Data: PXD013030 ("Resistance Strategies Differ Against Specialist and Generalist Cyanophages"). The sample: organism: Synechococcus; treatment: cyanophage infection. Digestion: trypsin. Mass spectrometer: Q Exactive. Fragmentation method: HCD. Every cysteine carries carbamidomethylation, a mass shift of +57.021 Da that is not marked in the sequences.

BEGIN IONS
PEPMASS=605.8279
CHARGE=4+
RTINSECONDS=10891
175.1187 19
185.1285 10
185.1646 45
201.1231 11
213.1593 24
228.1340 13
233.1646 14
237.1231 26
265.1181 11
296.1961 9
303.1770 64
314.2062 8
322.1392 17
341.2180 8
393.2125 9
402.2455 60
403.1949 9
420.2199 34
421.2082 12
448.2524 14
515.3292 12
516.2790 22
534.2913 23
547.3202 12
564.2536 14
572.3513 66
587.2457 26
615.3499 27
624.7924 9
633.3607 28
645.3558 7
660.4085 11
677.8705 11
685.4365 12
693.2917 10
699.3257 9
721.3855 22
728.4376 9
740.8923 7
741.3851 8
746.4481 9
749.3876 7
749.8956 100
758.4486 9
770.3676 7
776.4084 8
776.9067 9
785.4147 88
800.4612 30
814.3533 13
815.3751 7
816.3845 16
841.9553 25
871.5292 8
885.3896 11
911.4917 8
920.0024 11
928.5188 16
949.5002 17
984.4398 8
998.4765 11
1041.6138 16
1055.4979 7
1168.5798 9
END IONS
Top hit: no confident match